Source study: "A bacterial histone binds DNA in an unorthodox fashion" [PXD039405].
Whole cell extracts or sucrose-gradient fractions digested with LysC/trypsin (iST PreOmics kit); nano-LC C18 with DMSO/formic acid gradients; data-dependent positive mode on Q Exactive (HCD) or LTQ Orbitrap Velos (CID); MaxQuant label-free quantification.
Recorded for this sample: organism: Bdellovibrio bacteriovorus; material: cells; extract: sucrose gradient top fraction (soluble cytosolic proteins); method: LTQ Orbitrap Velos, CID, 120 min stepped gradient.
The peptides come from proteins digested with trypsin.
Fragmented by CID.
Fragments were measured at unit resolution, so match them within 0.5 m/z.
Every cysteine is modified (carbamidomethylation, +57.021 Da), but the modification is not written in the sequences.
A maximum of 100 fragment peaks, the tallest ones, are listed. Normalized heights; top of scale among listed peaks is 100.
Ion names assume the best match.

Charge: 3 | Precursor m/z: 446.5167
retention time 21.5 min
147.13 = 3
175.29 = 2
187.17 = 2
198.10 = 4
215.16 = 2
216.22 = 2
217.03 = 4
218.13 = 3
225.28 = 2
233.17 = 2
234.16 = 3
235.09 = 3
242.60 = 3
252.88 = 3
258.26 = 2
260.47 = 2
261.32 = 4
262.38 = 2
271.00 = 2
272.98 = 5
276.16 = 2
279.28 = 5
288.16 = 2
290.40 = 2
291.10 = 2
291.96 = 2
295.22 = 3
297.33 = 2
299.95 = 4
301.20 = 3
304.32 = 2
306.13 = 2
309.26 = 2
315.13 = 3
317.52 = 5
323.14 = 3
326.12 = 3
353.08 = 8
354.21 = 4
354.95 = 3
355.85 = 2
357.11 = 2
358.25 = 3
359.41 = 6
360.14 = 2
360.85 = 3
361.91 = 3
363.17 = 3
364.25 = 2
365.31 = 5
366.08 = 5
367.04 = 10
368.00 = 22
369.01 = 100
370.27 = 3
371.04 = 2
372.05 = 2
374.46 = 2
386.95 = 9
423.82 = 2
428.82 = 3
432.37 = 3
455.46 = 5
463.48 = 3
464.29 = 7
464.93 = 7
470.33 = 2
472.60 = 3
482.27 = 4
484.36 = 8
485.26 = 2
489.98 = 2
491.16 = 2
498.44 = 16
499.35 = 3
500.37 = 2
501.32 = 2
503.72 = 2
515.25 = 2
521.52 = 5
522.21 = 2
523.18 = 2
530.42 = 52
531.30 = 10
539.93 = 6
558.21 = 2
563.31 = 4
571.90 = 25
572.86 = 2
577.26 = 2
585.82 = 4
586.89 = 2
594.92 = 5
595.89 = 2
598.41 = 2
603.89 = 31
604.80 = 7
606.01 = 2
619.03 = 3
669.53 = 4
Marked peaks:
  276.16 y2
  484.36 y4
  530.42 y9²⁺
  603.89 y10²⁺
  522.21 b4
  485.26 y4+i
Leading candidate: MM(ox)DQM(ox)ANHATR
Estimated confidence: medium, 75%
Next best: M(ox)MDQM(ox)ANHATR [very low, 25%]
Observed mass: 1336.528 Da